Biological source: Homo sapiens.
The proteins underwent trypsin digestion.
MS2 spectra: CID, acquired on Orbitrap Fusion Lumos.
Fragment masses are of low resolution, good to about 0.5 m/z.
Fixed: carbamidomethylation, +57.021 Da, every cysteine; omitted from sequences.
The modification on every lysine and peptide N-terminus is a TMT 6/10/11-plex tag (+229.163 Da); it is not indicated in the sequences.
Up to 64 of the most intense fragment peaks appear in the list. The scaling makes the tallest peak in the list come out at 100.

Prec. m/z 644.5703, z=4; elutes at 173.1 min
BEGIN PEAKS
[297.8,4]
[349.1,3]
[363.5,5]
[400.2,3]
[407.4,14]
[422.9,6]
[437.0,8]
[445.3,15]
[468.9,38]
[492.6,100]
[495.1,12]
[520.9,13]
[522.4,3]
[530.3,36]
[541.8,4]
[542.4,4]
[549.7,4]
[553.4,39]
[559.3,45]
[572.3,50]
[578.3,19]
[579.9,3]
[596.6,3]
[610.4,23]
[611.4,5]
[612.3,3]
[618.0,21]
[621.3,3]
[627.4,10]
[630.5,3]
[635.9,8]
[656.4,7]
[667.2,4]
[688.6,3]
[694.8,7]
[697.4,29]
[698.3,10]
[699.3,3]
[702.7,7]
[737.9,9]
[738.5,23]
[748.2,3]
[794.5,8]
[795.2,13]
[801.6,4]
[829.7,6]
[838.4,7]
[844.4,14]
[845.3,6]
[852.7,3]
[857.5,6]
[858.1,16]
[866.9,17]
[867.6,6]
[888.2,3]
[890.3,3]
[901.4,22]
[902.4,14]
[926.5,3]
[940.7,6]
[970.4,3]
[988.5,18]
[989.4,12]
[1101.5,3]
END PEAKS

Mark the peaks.
297.8	b4++
445.3	b10+++
468.9	b11+++
492.6	b12+++
495.1	y3+ or y8++
530.3	b13+++
559.3	b14+++
610.4	b9++ or y4+
618.0	y16+++
627.4	b16+++
667.2	b10++
697.4	y5+
698.3	y5+ isotope
702.7	b11++
737.9	b12++
794.5	b13++
844.4	y6+
845.3	y6+ isotope
852.7	y15++
866.9	b15++
901.4	y7+
902.4	y7+ isotope
988.5	y8+
989.4	y8+ isotope
1101.5	y9+

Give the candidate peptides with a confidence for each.
GIHGMFPLHLAALSGFSDCCR
Probability correct: 99%

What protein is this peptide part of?
Serine/threonine-protein phosphatase 6 regulatory ankyrin repeat subunit A (ANKRD28, O15084), residues 369 to 389.

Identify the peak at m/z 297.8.
At m/z 297.8: b4++, corresponding to the first 4 residues (GIHG), charge 2+.